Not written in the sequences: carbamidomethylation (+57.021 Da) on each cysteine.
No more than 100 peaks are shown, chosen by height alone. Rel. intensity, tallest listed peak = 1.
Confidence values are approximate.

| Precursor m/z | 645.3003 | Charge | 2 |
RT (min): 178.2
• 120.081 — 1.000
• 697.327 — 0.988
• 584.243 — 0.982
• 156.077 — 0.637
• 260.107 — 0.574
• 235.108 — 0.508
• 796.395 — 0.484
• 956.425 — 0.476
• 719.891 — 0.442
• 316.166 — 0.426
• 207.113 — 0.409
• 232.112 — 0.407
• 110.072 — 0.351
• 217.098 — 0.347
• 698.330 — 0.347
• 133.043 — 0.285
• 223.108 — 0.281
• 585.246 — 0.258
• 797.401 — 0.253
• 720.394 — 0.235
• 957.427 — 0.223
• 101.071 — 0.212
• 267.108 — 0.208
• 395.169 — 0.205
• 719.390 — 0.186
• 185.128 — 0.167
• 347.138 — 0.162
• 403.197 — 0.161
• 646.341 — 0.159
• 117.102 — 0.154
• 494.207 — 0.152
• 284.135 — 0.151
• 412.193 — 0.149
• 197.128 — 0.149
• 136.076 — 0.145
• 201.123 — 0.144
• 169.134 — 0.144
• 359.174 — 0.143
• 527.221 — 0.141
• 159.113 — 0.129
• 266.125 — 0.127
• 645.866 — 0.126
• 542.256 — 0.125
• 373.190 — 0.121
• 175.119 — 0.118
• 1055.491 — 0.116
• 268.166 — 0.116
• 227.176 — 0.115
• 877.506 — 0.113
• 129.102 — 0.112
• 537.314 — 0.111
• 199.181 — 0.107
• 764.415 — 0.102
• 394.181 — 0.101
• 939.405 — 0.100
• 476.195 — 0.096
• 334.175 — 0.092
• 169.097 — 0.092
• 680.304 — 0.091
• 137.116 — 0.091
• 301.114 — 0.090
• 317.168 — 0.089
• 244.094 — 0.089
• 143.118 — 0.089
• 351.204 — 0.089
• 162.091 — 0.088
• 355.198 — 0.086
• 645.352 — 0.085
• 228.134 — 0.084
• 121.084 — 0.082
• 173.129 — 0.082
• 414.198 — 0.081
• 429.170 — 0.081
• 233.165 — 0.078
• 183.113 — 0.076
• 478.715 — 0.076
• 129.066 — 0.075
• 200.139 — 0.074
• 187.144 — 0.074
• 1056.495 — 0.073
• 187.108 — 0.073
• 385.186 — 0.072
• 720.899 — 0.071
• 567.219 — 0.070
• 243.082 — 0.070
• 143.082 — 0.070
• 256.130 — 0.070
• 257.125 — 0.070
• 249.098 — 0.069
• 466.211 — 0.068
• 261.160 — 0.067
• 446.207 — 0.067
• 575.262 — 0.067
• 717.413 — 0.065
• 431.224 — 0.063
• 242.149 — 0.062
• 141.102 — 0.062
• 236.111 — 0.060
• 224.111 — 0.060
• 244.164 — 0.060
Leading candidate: FSVCVLGDQQH
Match confidence: 99%
Chemical formula: C55H84N16O18S; Calculated monoisotopic mass: 1288.5870 Da; Precursor error: -0.8 ppm; Matched intensity: 70%; Taxon: Homo sapiens; Neutral mass: 1288.586 Da
Fragment assignments: 156.077 is y1 | 284.135 is y2 | 412.193 is y3 | 527.221 is y4 | 584.243 is y5 | 697.327 is y6 | 796.395 is y7 | 956.425 is y8 | 478.715 is y8++ | 1055.491 is y9 | 235.108 is b2 | 334.175 is b3 | 494.207 is b4 | 266.125 is y2-H2O | 267.108 is y2-NH3 | 394.181 is y3-H2O | 395.169 is y3-NH3 | 567.219 is y5-NH3 | 680.304 is y6-NH3 | 939.405 is y8-NH3 | 217.098 is b2-H2O | 316.166 is b3-H2O | 476.195 is b4-H2O | 575.262 is b5-H2O | 207.113 is a2 | 466.211 is a4 | 159.113 is int. SV-CO | 169.097 is int. SV-H2O | 187.108 is int. SV | 232.112 is int. VC-CO | 244.094 is int. DQ | 257.125 is int. QQ | 260.107 is int. VC | 301.114 is int. GDQ | 347.138 is int. SVC | 359.174 is int. VCV | 373.190 is int. CVL | 414.198 is int. LGDQ | 429.170 is int. GDQQ | 446.207 is int. SVCV | 101.071 is immonium Q | 110.072 is immonium H | 120.081 is immonium F | 133.043 is immonium C(cam) | 121.084 is immonium F isotope | 236.111 is b2 isotope | 317.168 is b3-H2O isotope | 585.246 is y5 isotope | 698.330 is y6 isotope | 797.401 is y7 isotope | 957.427 is y8 isotope | 1056.495 is y9 isotope

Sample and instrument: Derived from Homo sapiens. Recorded for this sample: material: formalin-fixed paraffin-embedded tumor tissue; clinical group: diffuse large B-cell lymphoma; mixed: patient tumor and super-SILAC cell line standard; extract: tryptic peptides, strong anion exchange fractionation. Fragmentation = HCD.